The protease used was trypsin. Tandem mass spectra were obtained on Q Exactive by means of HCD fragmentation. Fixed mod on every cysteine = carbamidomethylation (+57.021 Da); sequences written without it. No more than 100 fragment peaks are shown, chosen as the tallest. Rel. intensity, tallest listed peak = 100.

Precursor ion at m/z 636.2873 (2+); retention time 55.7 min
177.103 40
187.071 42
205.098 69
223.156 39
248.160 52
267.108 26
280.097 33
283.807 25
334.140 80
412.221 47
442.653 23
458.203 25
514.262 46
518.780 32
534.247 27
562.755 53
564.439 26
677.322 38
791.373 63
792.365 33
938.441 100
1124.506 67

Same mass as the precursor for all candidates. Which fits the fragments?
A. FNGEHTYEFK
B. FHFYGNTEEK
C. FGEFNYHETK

The peptide is FGEFNYHETK (C). Looking at matched b and y ions, we get 2 for A, 3 for B and 10 for C.

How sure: confident
Peaks accounted for:
ion	m/z
a2	177.103
internal GE	187.071
b2	205.098
y2	248.160
internal HE	267.108
b3	334.140
y4	514.262
y8++	534.247
y9++	562.755
y5	677.322
y6	791.373
y7	938.441
y9	1124.506